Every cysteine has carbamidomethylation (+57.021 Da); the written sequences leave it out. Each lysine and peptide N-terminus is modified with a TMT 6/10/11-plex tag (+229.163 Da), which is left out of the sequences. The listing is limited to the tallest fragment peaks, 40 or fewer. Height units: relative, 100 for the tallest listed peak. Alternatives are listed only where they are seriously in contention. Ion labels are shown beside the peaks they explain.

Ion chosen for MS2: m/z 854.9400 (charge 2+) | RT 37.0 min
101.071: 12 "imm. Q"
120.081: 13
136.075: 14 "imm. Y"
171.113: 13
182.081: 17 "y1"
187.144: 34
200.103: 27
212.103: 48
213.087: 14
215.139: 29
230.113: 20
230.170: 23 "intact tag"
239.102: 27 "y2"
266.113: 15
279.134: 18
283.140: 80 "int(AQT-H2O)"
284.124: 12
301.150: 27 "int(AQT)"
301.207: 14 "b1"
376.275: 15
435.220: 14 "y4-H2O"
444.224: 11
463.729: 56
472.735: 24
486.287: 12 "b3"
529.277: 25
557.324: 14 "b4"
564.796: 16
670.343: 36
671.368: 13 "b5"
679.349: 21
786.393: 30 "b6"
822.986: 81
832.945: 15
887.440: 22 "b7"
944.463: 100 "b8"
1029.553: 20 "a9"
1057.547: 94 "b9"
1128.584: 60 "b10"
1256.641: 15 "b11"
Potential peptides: {"AGQANDTGIAQTLGY": 0.99}
Monoisotopic mass: 1707.8631 Da | Intensity explained: 53% | Bond coverage: 12 of 14 | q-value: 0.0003 | Protein: DUF91 domain-containing protein (DQK91_15090, A0A6P1ZDR4) | Protein positions: 120-134 | Taxon: Oceanidesulfovibrio marinus | Neutral mass: 1707.865 Da | Specificity: one end was not made by the enzyme | Order not fixed by the main ion series: G2-Q3, T12-L13

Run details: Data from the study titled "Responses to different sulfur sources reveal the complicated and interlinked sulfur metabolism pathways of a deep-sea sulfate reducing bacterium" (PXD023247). Derived from Oceanidesulfovibrio marinus. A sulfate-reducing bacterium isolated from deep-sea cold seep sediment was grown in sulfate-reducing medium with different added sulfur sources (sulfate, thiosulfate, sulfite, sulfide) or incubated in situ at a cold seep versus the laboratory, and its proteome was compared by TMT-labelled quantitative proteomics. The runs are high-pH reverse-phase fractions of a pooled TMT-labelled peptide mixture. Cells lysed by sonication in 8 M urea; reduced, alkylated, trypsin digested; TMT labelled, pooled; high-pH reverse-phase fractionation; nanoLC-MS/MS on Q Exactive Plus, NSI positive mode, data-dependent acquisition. Cleavage enzyme: trypsin. Tandem mass spectra were obtained on Q Exactive Plus by means of HCD fragmentation.